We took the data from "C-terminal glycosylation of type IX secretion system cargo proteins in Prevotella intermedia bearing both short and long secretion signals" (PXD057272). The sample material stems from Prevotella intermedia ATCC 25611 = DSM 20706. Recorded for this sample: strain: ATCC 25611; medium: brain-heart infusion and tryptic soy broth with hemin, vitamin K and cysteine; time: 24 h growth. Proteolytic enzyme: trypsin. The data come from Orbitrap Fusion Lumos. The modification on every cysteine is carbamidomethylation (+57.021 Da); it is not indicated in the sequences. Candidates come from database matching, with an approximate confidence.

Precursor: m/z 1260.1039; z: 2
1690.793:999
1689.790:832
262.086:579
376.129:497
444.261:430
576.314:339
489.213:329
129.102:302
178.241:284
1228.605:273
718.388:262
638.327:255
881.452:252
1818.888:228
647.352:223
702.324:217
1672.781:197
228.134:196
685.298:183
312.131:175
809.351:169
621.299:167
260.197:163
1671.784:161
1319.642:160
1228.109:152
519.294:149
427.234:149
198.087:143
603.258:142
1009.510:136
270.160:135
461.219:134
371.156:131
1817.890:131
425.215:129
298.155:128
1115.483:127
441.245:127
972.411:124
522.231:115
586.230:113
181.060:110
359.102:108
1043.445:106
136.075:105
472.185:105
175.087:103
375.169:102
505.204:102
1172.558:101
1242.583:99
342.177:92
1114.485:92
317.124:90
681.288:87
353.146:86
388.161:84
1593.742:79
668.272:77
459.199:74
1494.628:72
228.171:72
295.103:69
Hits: {"NM[Oxidation]NLNVKPGTDFYQYAAGGW[Oxidation]LK": 0.75}
Peak annotations: 129.102 [y1-H2O] | 136.075 [immonium Y] | 198.087 [b2-CH4SO] | 228.134 [int(NL)] | 228.171 [int(VK)] | 260.197 [y2] | 262.086 [b2] | 312.131 [b3-CH4SO] | 317.124 [int(GGW[Oxidation])] | 342.177 [int(NLN)] | 359.102 [b3-NH3] | 371.156 [int(PGTD)] | 375.169 [int(M[Oxidation]NL)] | 376.129 [b3] | 388.161 [int(AGGW[Oxidation])] | 425.215 [b4-CH4SO] | 441.245 [int(NLNV)] | 444.261 [y3-H2O] | 461.219 [a4] | 472.185 [b4-NH3] | 489.213 [b4] | 519.294 [y4] | 576.314 [y5] | 586.230 [b5-NH3] | 603.258 [b5] | 638.327 [b6-CH4SO] | 647.352 [y6] | 681.288 [int(PGTDFY)] | 685.298 [b6-NH3] | 702.324 [b6] | 718.388 [y7] | 881.452 [y8] | 1009.510 [y9] | 1228.109 [prec-CH4SO²⁺] | 1228.605 [prec-CH4SO²⁺ iso1] | 1319.642 [y11] | 1671.784 [y15-H2O] | 1672.781 [y15-H2O iso1] | 1689.790 [y15] | 1690.793 [y15 iso1] | 1817.890 [y16] | 1818.888 [y16 iso1]